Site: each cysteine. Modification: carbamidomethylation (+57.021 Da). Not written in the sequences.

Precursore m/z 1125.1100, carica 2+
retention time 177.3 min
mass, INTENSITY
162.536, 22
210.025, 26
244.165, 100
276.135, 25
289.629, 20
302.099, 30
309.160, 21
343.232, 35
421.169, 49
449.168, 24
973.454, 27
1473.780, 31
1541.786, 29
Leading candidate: ADDFVLNSEYLQTVIVVVPK [60%] or none of these [40%]
Precursor neutral mass: 2248.205 Da
Interpreted peaks: 244.165: y2; 302.099: b3; 343.232: y3; 421.169: a4; 449.168: b4

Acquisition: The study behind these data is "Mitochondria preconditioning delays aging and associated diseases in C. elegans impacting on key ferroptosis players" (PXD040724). Source species: Caenorhabditis elegans. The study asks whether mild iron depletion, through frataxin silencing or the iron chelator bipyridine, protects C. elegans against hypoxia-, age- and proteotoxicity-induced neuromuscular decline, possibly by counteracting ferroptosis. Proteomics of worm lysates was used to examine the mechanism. Sample details: material: whole worms; extract: tryptic digest of worm lysate. The digestion used trypsin. The spectra were recorded on Q Exactive.